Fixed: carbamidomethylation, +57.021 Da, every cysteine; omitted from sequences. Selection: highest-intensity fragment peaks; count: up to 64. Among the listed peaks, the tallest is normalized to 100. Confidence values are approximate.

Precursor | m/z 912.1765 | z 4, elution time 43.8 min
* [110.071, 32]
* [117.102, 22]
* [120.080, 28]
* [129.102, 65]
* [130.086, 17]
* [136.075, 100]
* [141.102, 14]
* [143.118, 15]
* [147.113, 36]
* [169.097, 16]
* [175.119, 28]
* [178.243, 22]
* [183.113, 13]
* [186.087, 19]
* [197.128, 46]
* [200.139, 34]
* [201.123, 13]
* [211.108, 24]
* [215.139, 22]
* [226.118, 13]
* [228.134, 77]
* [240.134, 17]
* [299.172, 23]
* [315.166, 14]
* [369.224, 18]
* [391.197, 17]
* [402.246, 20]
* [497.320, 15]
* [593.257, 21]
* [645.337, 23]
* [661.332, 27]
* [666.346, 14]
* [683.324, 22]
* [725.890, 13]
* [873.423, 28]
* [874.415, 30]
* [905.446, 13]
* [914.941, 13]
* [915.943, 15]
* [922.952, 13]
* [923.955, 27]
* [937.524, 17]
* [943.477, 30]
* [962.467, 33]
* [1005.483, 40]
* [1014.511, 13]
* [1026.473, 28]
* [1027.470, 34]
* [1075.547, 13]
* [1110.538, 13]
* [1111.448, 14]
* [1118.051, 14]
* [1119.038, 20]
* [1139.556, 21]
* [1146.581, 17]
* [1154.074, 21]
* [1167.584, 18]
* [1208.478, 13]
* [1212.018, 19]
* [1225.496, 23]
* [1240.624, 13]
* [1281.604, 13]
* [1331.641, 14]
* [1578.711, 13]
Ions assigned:
  147.113 y1
  661.332 y5
  874.415 y14^2
  923.955 y15^2
  1005.483 y16^2
  1119.038 y18^2
  228.134 b2
  315.166 b3
  593.257 b5
  1111.448 b11
  1225.496 b12
  129.102 y1-H2O
  130.086 y1-NH3
  914.941 y15-H2O^2
  1110.538 y18-NH3^2
  211.108 b2-NH3
  1208.478 b12-NH3
  200.139 a2
  299.172 NLA internal
  391.197 NLY internal
  110.071 H immonium
  136.075 Y immonium
First choice: VQSDYSSTDAGNLANLYVGLCYAHQEKPNW(ox)TK 25%
Measured neutral mass: 3644.677 Da

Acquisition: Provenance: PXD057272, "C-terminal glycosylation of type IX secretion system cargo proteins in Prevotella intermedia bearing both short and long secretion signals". The sample was sourced from Prevotella intermedia ATCC 25611 = DSM 20706. For digestion, trypsin was used. MS used: Orbitrap Fusion Lumos.